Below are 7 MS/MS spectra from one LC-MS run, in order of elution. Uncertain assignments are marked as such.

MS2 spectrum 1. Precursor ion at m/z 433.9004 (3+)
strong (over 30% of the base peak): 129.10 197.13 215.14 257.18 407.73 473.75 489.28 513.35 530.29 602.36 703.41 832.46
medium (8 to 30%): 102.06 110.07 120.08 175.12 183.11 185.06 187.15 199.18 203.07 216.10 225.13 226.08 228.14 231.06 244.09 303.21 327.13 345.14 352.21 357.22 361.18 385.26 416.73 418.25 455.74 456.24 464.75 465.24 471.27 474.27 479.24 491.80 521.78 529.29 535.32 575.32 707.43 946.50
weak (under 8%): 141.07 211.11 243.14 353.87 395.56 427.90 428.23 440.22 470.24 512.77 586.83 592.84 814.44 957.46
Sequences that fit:
  GLGTHETEGRLK via the M+2 peak, 0.40
  none of these, 0.60
Explained peaks: 102.06: imm E; 110.07: imm H; 129.10: y1-H2O; 228.14: b3; 352.21: y6++; 407.73: y7-H2O++; 416.73: y7++; 602.36: y5; 703.41: y6; 814.44: y7-H2O; 832.46: y7

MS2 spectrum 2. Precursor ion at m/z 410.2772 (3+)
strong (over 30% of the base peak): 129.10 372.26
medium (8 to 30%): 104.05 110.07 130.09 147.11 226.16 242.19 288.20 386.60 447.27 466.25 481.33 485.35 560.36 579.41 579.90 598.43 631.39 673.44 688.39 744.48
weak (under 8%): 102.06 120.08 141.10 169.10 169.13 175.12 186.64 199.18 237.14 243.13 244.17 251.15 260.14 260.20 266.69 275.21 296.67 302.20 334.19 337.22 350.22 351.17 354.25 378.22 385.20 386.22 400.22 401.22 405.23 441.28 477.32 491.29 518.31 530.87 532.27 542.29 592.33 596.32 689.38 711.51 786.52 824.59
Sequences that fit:
  APVHLLLIPKK, 0.99
Explained peaks: 110.07: imm H; 129.10: y1-H2O; 130.09: y1-NH3; 141.10: a2; 147.11: y1; 169.10: b2; 186.64: y3++; 275.21: y2; 334.19: internal PVH; 350.22: internal VHL; 354.25: y3-H2O; 372.26: y3; 386.60: y10+++; 405.23: b4; 447.27: internal PVHL; 477.32: internal HLLL; 481.33: y8++; 485.35: y4; 518.31: b5; 530.87: y9++; 560.36: internal PVHLL; 598.43: y5; 631.39: b6; 673.44: internal PVHLLL; 711.51: y6; 744.48: b7; 824.59: y7

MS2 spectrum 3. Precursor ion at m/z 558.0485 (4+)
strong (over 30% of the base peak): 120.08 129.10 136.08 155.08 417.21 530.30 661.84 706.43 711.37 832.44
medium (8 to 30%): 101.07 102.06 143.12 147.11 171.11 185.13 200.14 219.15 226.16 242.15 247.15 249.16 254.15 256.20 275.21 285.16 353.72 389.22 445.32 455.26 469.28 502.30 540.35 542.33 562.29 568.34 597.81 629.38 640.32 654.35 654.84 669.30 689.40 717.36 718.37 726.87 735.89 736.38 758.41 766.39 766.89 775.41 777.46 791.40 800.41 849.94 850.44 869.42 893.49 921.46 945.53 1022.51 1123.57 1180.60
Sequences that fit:
  AVAVDPTGSGIPDVTSGTNLTAGK via the M+1 peak, 0.25
  none of these, 0.75
Explained peaks: 129.10: y1-H2O; 143.12: a2; 147.11: y1; 171.11: b2; 242.15: b3; 654.35: b7; 711.37: b8; 1180.60: b13

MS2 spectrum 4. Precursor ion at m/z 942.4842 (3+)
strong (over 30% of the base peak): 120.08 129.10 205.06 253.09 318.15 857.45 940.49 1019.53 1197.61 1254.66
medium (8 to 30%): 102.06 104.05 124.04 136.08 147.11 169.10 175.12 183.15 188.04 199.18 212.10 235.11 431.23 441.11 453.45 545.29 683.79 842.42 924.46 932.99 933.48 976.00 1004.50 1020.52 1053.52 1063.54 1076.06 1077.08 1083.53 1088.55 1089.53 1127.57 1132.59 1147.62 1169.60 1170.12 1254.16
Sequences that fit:
  GM(ox)ILGGELSAPVFFEKQFPSQAIGER via the M+1 peak, 0.90
Explained peaks: 102.06: imm E; 104.05: imm M; 120.08: imm F; 169.10: internal AP; 175.12: y1; 205.06: b2; 318.15: b3; 431.23: b4; 842.42: y14++; 857.45: y8; 940.49: y16++; 976.00: y17++; 1004.50: y9; 1019.53: y18++; 1076.06: y19++; 1132.59: y10; 1197.61: y22++; 1254.16: y23++; 1254.66: y23++ isotope

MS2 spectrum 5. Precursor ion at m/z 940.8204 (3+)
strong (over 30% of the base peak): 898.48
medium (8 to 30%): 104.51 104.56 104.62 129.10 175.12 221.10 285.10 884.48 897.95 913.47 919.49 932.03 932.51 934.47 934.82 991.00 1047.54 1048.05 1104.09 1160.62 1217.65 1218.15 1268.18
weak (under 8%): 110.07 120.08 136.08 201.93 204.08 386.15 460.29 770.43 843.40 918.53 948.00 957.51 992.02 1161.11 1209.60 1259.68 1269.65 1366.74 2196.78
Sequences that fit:
  M(ox)HTNLLLSVPVRYWQDFQDTLAR via the M+1 peak, 0.80
  MH(ox)TNLLLSVPVRYWQDFQDTLAR via the M+1 peak, 0.10
The peaks do not settle the modification site.
Explained peaks under the best match: 110.07: imm H; 120.08: imm F; 136.08: imm Y; 175.12: y1; 221.10: b2-CH4SO; 285.10: b2; 386.15: b3; 460.29: y4; 897.95: y14++; 919.49: b15-NH3++; 934.47: parent-H2O+++; 934.82: parent-NH3+++; 991.00: y16++; 1047.54: y17++; 1104.09: y18++; 1160.62: y19++; 1217.65: y20++; 1218.15: y20++ isotope; 1268.18: y21++

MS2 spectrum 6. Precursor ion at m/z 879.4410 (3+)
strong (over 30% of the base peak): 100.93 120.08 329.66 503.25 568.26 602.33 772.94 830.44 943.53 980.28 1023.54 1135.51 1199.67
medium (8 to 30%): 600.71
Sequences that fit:
  YGHNIGM(ox)AFQITDDILDLVAEQR via the M+1 peak, 0.50
  YGH(ox)NIGMAFQITDDILDLVAEQR via the M+1 peak, 0.05
  none of these, 0.45
The peaks do not settle the modification site.
Explained peaks under the best match: 120.08: imm F; 568.26: b10++; 602.33: y5; 830.44: y7; 943.53: y8; 1135.51: b10

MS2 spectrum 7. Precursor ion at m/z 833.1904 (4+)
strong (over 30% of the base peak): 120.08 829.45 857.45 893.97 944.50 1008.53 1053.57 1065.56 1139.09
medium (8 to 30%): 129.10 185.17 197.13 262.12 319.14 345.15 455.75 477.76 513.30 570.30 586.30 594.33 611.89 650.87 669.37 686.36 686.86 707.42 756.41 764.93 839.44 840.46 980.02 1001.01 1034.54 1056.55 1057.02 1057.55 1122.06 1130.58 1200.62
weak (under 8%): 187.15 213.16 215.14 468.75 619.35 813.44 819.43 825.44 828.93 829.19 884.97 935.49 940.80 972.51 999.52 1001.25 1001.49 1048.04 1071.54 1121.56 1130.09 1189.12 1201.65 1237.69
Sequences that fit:
  VLGYHVSTPVFNGATEEDILE(me)FLE(me)KAGLPR, 0.20
  VLGYHVSTPVFNGATEEDILE(me)FLEK(me)AGLPR, 0.20
  VLGYHVSTPVFNGATEEDILEFLE(me)K(me)AGLPR, 0.20
  VLGYHVSTPVFNGATEED(me)ILE(me)FLEKAGLPR, 0.05
  none of these, 0.35
The peaks do not settle the modification site.
Explained peaks under the best match: 120.08: imm F; 185.17: a2; 197.13: internal PV; 213.16: b2; 319.14: internal FNG; 468.75: b9-H2O++; 477.76: b9++; 570.30: b5; 586.30: internal PVFNGA; 594.33: y10++; 669.37: b6; 686.36: b13++; 686.86: b13++ isotope; 707.42: y12++; 756.41: b7; 764.93: y13++; 828.93: parent-NH3++++; 829.19: parent-NH3++++ isotope; 829.45: y14++; 839.44: b8-H2O; 857.45: b8; 884.97: y15-H2O++; 893.97: y15++; 935.49: y16-H2O++; 944.50: y16++; 980.02: y17++; 999.52: y18-H2O++; 1008.53: y18++; 1053.57: b10; 1056.55: y19-H2O++; 1065.56: y19++; 1130.09: y20-H2O++; 1130.58: y20-NH3++; 1139.09: y20++; 1200.62: b11

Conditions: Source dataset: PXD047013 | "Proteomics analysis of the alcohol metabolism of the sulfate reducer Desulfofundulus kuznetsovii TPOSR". The analysed material came from Desulfofundulus sp. TPOSR. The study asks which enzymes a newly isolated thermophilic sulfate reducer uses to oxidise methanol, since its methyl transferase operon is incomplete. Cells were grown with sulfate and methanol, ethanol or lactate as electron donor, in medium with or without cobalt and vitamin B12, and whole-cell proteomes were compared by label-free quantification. The digestion used trypsin. Tandem mass spectra were obtained on Orbitrap Exploris 480 by means of HCD fragmentation.